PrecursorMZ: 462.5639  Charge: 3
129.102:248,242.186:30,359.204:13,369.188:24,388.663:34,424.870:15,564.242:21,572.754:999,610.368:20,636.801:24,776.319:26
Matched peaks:
- b2+, 242.19
- y3+, 359.20
- internal PRD, 369.19
- y6++, 388.66
- y10+++, 424.87
- y9-NH3++, 564.24
- y9++, 572.75
- b5+, 610.37
- y10++, 636.80
- y6+, 776.32
Peptide call: LKPRDPC[Carbamidomethyl]C[Carbamidomethyl]PSR
Certainty: high, 90%
Elemental formula: C56H96N20O17S2; Mass error: -0.4 ppm; Intensity explained: 83%; Cleavages seen: 4 of 10; Order not fixed by the main ion series: P3-D5, P6-C8, P9-R11

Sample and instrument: Conditions of this sample: run type: standard. Tandem mass spectra were obtained by HCD. Origin: chemical peptide synthesis.